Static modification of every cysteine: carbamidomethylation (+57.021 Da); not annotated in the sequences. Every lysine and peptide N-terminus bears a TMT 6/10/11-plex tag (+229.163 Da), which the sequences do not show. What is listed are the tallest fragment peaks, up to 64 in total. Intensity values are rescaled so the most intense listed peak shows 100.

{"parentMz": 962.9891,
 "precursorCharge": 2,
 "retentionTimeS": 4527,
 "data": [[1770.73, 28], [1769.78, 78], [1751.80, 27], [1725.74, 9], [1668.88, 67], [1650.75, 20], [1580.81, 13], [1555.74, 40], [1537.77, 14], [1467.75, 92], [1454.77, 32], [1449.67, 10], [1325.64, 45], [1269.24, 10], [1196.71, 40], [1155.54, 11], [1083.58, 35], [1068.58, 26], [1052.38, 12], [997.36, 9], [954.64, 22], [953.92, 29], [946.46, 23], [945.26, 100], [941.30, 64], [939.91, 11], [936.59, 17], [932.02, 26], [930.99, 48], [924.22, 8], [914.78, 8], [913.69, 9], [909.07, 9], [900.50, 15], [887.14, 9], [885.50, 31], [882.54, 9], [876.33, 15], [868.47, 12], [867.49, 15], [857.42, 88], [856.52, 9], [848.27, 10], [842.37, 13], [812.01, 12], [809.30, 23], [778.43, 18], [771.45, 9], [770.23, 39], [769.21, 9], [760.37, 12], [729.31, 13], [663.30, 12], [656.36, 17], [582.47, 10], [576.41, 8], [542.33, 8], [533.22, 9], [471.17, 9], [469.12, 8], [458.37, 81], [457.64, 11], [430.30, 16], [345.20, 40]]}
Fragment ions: 345.20 -> b1, 430.30 -> a2, 458.37 -> b2, 471.17 -> y4, 656.36 -> b4, 729.31 -> y6, 770.23 -> b5, 842.37 -> y7, 857.42 -> b6, 936.59 -> b7-H2O, 953.92 -> p-H2O(2+), 1068.58 -> y9, 1083.58 -> b8, 1155.54 -> y10, 1196.71 -> b9, 1325.64 -> b10, 1449.67 -> y13-H2O, 1454.77 -> b11, 1467.75 -> y13, 1537.77 -> b12-H2O, 1555.74 -> b12, 1580.81 -> y14, 1650.75 -> b13-H2O, 1668.88 -> b13, 1751.80 -> b14-H2O, 1769.78 -> b14, 1770.73 -> b14+i
Peptide call: DIPTNSPELEETLTH
Assignment confidence: confident
Mods: only the fixed ones | Molecular formula: C80[13C]4H134N19[15N]O31 | Theoretical neutral mass: 1923.9628 Da | Precursor mass error: +0.4 ppm | Matched intensity: 59% | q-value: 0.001 | Taxon: Homo sapiens | Specificity: one end was not made by the enzyme | Residues the ladder does not order: P3-T4, P7-E8

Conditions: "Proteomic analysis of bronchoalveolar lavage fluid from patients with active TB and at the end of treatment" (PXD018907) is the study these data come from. Source organism: Homo sapiens. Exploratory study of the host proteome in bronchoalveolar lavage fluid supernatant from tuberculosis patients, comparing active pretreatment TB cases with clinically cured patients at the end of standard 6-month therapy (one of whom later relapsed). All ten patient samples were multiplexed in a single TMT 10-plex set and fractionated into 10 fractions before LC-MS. Sample details: material: bronchoalveolar lavage fluid supernatant; mixed groups: active TB pretreatment and end of treatment in one TMT set; extract: albumin and IgG depleted, C18 StageTip fractionated peptides; fraction: fraction 1. Proteins were digested with trypsin. The spectra come from Orbitrap Fusion Lumos, and fragmentation was by CID. MS2 resolution: low (0.5 m/z tolerance).